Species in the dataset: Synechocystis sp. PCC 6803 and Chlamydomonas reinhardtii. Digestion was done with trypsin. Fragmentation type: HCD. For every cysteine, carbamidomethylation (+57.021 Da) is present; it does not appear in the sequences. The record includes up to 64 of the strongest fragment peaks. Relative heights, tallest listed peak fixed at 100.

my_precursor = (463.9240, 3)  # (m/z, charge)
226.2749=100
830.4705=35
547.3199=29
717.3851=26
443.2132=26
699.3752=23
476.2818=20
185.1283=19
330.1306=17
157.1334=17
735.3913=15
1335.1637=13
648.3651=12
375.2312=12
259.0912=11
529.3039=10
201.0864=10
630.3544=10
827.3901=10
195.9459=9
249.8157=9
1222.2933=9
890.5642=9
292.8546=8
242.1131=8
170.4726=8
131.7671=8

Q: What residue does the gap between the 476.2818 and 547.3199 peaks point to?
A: Between the peaks lies a gap of 71.0381, matching alanine (A), for which the residue mass is 71.0371.

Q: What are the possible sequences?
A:
1. LAEELVSTATTVR: almost certain

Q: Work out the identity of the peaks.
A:
- a2, 157.1334
- b2, 185.1283
- int. AE, 201.0864
- int. EE, 259.0912
- int. AEE, 330.1306
- y3, 375.2312
- b4, 443.2132
- y4, 476.2818
- y5-H2O, 529.3039
- y5, 547.3199
- y6-H2O, 630.3544
- y6, 648.3651
- y7-H2O, 717.3851
- y7, 735.3913

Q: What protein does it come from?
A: Uncharacterized protein (CHLRE_01g001100v5, A0A2K3E4N7, Chlamydomonas reinhardtii), residues 504 to 516.